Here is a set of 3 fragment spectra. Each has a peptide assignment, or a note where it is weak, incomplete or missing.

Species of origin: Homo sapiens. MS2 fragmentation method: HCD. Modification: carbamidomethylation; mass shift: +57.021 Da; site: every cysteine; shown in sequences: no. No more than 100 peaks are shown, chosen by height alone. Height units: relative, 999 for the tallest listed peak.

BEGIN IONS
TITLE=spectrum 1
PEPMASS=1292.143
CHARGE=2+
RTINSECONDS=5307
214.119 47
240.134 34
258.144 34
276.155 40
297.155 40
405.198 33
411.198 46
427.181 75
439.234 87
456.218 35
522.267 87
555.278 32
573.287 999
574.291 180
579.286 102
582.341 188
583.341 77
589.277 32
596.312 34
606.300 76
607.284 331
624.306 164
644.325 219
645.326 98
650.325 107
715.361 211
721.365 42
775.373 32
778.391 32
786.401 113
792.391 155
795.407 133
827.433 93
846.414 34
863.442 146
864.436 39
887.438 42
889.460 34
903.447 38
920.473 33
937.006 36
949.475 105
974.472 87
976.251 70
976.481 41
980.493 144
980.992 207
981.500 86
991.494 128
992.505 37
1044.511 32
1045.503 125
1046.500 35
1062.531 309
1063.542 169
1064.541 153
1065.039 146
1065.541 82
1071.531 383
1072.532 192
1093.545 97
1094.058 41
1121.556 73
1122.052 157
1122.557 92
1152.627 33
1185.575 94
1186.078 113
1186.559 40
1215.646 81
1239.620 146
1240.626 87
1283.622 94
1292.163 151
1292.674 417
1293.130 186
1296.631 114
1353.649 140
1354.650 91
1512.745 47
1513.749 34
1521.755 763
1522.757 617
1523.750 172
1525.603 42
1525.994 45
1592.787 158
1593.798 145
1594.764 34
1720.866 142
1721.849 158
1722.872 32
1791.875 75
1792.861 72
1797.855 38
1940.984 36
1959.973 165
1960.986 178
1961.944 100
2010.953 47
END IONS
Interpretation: NVGAGGPAPAAGAAPAGGPAPSTAAAPAEEK
Assignment confidence: secure, 99%
Runners-up: none
Modified residues: none
Formula: C110H175N33O39
Calculated monoisotopic mass: 2582.2725 Da
Cleavages seen: 22 of 30
Protein's organism: Homo sapiens
Precursor neutral mass: 2582.271 Da
Stretches of unproven order: N1-V2, G3-A4, P7-A8, P15-A16, P19-A20, P27-A28, E30-K31
Identified fragments: 214.119 b2, 240.134 APA internal, 258.144 y2-H2O, 276.155 y2, 297.155 PAAG internal, 405.198 y3, 427.181 PAEE internal, 456.218 b6, 555.278 y5-H2O, 573.287 y5, 574.291 y5 M+1, 596.312 a8, 606.300 b8-H2O, 607.284 b8-NH3, 624.306 b8, 644.325 y6, 645.326 y6 M+1, 715.361 y7, 721.365 b9, 775.373 b10-NH3, 786.401 y8, 792.391 b10, 846.414 b11-NH3, 863.442 b11, 887.438 y9, 903.447 b12-NH3, 920.473 b12, 974.472 y10, 980.493 y23++, 980.992 y23++ M+1, 981.500 y23++ M+2, 991.494 b13, 992.505 b13 M+1, 1044.511 b14-H2O, 1045.503 b14-NH3, 1046.500 b14-NH3 M+1, 1062.531 b14, 1063.542 b14 M+1, 1064.541 b14 M+2, 1065.541 b14 M+3, 1071.531 y11, 1072.532 y11 M+1, 1121.556 y27++, 1122.052 y27++ M+1, 1122.557 y27++ M+2, 1185.575 y29++, 1186.078 y29++ M+1, 1239.620 y13, 1240.626 y13 M+1, 1283.622 p-NH3++, 1296.631 y14, 1353.649 y15, 1354.650 y15 M+1, 1512.745 b20, 1513.749 b20 M+1, 1521.755 y17, 1522.757 y17 M+1, 1523.750 y17 M+2, 1592.787 y18, 1593.798 y18 M+1, 1720.866 y20, 1791.875 y21, 1797.855 b23, 1959.973 y23, 1960.986 y23 M+1

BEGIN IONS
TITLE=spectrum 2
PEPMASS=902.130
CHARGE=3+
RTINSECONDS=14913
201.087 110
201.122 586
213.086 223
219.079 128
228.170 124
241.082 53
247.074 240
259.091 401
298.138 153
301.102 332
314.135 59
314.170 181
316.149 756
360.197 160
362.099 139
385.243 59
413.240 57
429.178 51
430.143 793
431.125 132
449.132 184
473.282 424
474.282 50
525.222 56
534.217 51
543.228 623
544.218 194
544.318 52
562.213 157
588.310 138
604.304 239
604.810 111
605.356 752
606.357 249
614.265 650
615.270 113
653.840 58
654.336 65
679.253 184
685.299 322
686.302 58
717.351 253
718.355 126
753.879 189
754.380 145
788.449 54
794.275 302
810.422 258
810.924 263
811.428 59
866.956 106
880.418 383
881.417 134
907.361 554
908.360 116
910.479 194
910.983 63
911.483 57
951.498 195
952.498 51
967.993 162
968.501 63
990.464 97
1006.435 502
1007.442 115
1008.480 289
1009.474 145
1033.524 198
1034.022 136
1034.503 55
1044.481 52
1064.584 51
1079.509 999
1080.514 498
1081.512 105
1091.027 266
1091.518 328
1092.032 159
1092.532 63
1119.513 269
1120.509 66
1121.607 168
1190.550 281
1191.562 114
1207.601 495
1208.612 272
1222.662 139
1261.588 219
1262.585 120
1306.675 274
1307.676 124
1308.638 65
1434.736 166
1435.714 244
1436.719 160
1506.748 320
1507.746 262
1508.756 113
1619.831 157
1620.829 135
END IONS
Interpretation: [Carbamyl]-NRNLDLDSIIAEVKAQYEDIANR selected as M+1
Assignment confidence: favoured, 65%
Runners-up: [Carbamyl]-NR[Deamidated]NLDLDSIIAEVKAQYEDIANR (outside chance, 10%); [Carbamyl]-NRN[Deamidated]LDLDSIIAEVKAQYEDIANR (outside chance, 5%)
Protein's organism: Homo sapiens
Precursor neutral mass: 2703.368 Da (M+1 peak)
Identified fragments (top candidate): 298.138 LDS-H2O internal, 314.170 IAE internal, 316.149 LDS internal, 360.197 y3, 385.243 SIIA internal, 413.240 IAEV internal, 473.282 y4, 474.282 y4 M+1, 588.310 y5, 604.304 y10++, 604.810 y10++ M+1, 653.840 y11++, 654.336 y11++ M+1, 717.351 y6, 718.355 y6 M+1, 753.879 y13++, 754.380 y13++ M+1, 810.422 y14++, 810.924 y14++ M+1, 811.428 y14++ M+2, 866.956 y15++, 880.418 y7, 881.417 y7 M+1, 910.479 y16++, 910.983 y16++ M+1, 911.483 y16++ M+2, 967.993 y17++, 968.501 y17++ M+1, 990.464 y8-H2O, 1008.480 y8, 1079.509 y9, 1080.514 y9 M+1, 1081.512 y9 M+2, 1207.601 y10, 1208.612 y10 M+1, 1306.675 y11, 1307.676 y11 M+1, 1435.714 y12, 1436.719 y12 M+1, 1506.748 y13, 1507.746 y13 M+1, 1508.756 y13 M+2, 1619.831 y14, 1620.829 y14 M+1

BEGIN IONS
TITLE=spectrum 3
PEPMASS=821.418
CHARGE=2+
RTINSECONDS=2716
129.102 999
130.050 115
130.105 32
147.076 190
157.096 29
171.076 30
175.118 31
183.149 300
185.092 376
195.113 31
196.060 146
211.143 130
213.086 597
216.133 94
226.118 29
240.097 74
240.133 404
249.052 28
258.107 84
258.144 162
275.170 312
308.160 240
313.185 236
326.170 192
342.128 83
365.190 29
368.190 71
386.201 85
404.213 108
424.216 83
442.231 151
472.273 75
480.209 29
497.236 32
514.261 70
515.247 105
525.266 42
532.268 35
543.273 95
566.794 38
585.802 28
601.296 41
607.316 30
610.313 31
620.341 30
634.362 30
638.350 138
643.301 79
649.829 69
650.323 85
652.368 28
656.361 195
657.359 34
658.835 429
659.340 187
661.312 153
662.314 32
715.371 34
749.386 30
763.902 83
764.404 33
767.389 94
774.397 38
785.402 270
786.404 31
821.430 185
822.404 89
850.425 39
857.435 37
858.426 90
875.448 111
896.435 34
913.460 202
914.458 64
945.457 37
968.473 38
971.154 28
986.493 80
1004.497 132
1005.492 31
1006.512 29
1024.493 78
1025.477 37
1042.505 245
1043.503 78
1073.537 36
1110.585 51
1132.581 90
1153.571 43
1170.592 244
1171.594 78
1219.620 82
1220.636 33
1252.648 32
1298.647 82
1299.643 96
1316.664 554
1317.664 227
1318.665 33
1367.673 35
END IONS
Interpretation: N[Deamidated]PLPSKETIEQEKQ
Assignment confidence: secure, 99%
Runners-up: none
Modified residues: deamidation on N1
Formula: C70H116N18O27
Calculated monoisotopic mass: 1640.8257 Da
Cleavages seen: 13 of 13
Protein's organism: Homo sapiens
Precursor neutral mass: 1640.821 Da
Stretches of unproven order: none
Identified fragments: 130.050 y1-NH3, 147.076 y1, 183.149 PL-CO internal, 185.092 a2, 196.060 b2-NH3, 211.143 PL internal, 213.086 b2, 216.133 SK internal, 240.097 EQ-H2O internal, 258.107 EQ internal, 258.144 y2-NH3, 275.170 y2, 308.160 b3-H2O, 313.185 PSK internal, 326.170 b3, 386.201 y3-H2O, 404.213 y3, 442.231 PSKE internal, 472.273 KETI internal, 514.261 y4-H2O, 515.247 y4-NH3, 532.268 y4, 543.273 PSKET internal, 566.794 y9++, 601.296 y10-H2O++, 610.313 y10++, 620.341 b6-H2O, 638.350 b6, 643.301 y5-H2O, 649.829 y11-H2O++, 650.323 y11-NH3++, 652.368 PLPSKE internal, 656.361 PSKETI internal, 657.359 PSKETI internal M+1, 658.835 y11++, 659.340 y11++ M+1, 661.312 y5, 662.314 y5 M+1, 715.371 y12++, 749.386 b7-H2O, 763.902 y13++, 764.404 y13++ M+1, 767.389 b7, 774.397 y6, 850.425 b8-H2O, 857.435 y7-H2O, 858.426 y7-NH3, 875.448 y7, 1004.497 y8, 1005.492 y8 M+1, 1132.581 y9, 1219.620 y10, 1298.647 y11-H2O, 1299.643 y11-NH3, 1316.664 y11, 1317.664 y11 M+1, 1318.665 y11 M+2, 1367.673 b12